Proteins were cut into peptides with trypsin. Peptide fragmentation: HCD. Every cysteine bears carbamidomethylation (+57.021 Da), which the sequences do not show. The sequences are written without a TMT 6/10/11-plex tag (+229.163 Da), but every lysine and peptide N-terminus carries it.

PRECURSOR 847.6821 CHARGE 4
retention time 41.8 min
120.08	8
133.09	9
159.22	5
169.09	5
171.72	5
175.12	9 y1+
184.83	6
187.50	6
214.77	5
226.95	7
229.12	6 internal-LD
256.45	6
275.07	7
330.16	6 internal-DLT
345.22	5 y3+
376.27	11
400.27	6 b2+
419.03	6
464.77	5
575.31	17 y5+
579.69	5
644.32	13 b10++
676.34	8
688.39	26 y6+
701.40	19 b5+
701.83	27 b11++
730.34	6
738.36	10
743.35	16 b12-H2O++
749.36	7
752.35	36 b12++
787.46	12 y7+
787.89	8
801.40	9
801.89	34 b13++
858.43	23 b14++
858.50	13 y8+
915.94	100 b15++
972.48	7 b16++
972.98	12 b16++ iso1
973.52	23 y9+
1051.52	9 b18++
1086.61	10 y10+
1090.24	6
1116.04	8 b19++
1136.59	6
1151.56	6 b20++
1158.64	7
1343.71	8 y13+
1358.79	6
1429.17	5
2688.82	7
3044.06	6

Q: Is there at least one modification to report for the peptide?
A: No, there is none to report.

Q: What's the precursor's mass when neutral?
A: That works out to 3386.699 Da: (m/z − 1.00728) × 4.

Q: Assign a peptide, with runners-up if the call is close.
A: AVVSDERGEDDTVLDLTGEALDAVLTELGR [very high]

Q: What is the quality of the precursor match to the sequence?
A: m/z calculated: 847.6887. Resulting error: -7.8 ppm.